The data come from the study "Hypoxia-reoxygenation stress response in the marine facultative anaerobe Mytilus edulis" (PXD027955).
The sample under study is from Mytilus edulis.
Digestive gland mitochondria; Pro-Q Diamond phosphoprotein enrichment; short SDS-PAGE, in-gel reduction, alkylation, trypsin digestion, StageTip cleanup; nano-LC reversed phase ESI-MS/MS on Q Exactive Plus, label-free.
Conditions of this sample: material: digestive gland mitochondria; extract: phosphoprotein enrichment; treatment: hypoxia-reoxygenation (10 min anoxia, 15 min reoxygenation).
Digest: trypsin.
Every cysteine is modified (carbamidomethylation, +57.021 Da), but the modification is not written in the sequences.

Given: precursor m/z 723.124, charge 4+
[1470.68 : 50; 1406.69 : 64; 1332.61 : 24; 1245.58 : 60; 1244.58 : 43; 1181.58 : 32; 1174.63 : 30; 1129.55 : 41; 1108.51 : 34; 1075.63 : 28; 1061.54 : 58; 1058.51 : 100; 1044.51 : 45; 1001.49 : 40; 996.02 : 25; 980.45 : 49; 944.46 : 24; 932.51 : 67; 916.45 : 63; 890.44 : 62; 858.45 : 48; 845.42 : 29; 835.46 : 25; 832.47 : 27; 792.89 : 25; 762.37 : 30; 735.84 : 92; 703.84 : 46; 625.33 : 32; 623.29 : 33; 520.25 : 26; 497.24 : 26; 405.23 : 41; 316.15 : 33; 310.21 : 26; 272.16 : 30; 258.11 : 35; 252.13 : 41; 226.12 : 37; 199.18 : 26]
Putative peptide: SSTPAVGGDKPLPVLPQHQAM[Oxidation]IEDMVR, 0.90
Formula: C124H205N35O40S2
Calculated mass: 2888.4524 Da
Matched intensity: 56%
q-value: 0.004
Source protein: ATP synthase subunit b (MEDL_26226, A0A8S3S1F7)
Species: Mytilus edulis
Assigned peaks: {"b3-H2O": 258.11, "internal-LPV": 310.21, "y5-H2O++": 316.15, "y3": 405.23, "internal-PAVGGD": 497.24, "y4": 520.25, "y10++": 623.29, "y12-CH4SO++": 703.84, "y12++": 735.84, "y6": 762.37, "y7-CH4SO": 845.42, "y15-CH4SO++": 858.45, "y15++": 890.44, "y8-CH4SO": 916.45, "y8": 980.45, "y9-CH4SO": 1044.51, "y9": 1108.51, "y10-CH4SO": 1181.58, "y10": 1245.58, "y12-CH4SO": 1406.69, "y12": 1470.68}